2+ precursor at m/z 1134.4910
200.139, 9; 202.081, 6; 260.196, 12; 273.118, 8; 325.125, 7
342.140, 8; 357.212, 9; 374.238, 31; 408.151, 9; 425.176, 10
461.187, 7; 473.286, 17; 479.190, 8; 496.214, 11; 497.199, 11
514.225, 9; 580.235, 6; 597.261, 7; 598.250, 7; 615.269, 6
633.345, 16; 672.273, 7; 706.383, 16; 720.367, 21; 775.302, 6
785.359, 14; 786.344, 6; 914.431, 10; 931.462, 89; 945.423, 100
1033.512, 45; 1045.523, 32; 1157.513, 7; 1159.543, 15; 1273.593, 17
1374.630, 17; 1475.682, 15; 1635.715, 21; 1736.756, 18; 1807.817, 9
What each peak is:
260.196  y(2) +IK
374.238  y(3) +N
720.367  y(6) +SC(cam)V
931.462  y(8) +PN
1159.543  y(10) +NN
1273.593  y(11) +N
1374.630  y(12) +T
1475.682  y(13) +T
1635.715  y(14) +C(cam)
1736.756  y(15) +T
1807.817  y(16) +A
273.118  b(3) +TGN
357.212  y(3)-NH3
914.431  y(8)-NH3
342.140  b(4)-H2O
514.225  b(6)-H2O
615.269  b(7)-H2O
775.302  b(8)-H2O
202.081  int NS
672.273  int PNSC(cam)VN
Proposed peptides:
1) TGNSTATC(cam)TTNNNPNSC(cam)VNIK | fairly confident, 90%
Modifications: carbamidomethylation on C8 and carbamidomethylation on C17 | Elemental formula: C87H146N30O37S2 | Precursor error: -10.2 ppm | Share of listed intensity explained: 49% | Backbone bonds with an ion: 12 of 20 | Source protein: Potassium voltage-gated channel subfamily A member 3 (Kcna3, P16390) | Protein's organism: Mus musculus | Measured neutral mass: 2266.967 Da | Order not shown by the fragments: T1-N3, S4-T5, P14-N15, S16-V18, I20-K21

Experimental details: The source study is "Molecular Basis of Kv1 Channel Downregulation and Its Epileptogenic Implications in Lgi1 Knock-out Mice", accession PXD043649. Organism of origin: Mus musculus. The sample: extract: anti-Kv1.2 immunoprecipitate (CHAPS-solubilised). Digested with trypsin. The instrument was Q Exactive.